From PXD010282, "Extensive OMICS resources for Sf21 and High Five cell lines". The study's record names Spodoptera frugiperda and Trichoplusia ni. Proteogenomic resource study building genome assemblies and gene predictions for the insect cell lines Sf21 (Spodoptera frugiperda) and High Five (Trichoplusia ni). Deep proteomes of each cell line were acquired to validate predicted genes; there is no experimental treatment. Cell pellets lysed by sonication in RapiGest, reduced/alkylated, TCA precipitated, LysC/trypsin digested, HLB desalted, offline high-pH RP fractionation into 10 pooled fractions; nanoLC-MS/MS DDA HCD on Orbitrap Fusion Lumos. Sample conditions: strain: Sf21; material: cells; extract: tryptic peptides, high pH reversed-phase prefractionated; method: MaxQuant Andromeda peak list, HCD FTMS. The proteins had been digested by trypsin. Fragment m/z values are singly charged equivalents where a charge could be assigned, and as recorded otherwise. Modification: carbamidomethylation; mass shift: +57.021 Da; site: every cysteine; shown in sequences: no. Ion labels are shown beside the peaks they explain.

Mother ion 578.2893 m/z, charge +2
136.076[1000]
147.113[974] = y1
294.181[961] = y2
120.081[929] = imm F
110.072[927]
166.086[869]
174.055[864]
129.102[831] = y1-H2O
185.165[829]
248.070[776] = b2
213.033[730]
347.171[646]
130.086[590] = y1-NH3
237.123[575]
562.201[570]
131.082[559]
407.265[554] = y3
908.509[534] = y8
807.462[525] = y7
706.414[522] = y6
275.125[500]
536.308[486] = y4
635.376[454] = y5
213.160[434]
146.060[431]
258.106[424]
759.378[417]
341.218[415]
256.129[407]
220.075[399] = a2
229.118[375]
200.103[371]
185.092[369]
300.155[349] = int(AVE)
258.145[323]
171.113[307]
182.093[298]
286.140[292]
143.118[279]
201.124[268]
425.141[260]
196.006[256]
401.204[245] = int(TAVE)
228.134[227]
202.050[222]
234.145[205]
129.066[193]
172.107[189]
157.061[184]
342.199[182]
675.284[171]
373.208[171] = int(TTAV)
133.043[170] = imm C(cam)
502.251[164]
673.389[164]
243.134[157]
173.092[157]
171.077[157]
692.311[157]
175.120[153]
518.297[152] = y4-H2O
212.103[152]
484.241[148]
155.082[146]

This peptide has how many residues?
It has 10 residues.

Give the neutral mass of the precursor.
Mass (neutral) 1154.564 Da, computed as (m/z − 1.00728) × 2.

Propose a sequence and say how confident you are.
* SCTTAVELFK [0.99]

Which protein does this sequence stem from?
Protein sel-1 homolog 1 isoform X1 (LOC118275400, A0A9R0DQZ1, Spodoptera frugiperda), residues 511 to 520 (shared; other genes: 1).

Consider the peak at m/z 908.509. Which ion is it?
It is y8 at m/z 908.509: the last 8 residues (TTAVELFK), charge 1+.